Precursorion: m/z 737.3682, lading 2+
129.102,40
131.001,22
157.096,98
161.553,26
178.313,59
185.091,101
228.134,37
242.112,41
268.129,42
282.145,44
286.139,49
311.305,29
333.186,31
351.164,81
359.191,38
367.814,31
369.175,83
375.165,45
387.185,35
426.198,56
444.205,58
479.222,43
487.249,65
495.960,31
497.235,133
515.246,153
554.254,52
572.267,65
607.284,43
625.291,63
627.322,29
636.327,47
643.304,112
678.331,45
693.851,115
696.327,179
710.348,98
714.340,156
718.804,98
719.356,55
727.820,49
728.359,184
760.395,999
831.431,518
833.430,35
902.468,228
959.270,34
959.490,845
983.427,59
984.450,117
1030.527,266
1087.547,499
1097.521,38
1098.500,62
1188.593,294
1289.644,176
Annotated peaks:
157.10 → a2+
185.09 → b2+
242.11 → internal PSG
268.13 → b3-H2O+
286.14 → b3+
333.19 → y3+
359.19 → a4+
369.18 → b4-H2O+
387.19 → b4+
426.20 → b5-H2O+
444.21 → b5+
487.25 → a6+
497.24 → b6-H2O+
515.25 → b6+
554.25 → b7-H2O+
572.27 → b7+
625.29 → b8-H2O+
643.30 → b8+
693.85 → y16++
696.33 → b9-H2O+
714.34 → b9+
728.36 → prec-H2O++
760.40 → y8+
831.43 → y9+
902.47 → y10+
959.49 → y11+
1030.53 → y12+
1087.55 → y13+
1188.59 → y14+
1289.64 → y15+
ID: SPTTGAGAAPSGSVTGR
How sure: 99%
Modified residues: none | Elemental formula: C59H100N20O24 | Calculated monoisotopic mass: 1472.7219 Da | Mass error: -0.1 ppm | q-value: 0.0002 | Observed mass: 1472.722 Da

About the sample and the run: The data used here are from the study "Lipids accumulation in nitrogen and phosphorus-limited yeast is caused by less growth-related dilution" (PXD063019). Species in the dataset: Yarrowia lipolytica and Rhodotorula toruloides. The sample: strain: IFO0880; material: cells; method: label-free data-dependent acquisition, Orbitrap Fusion Lumos. The peptides result from digestion with trypsin. Fragment ions were generated by HCD.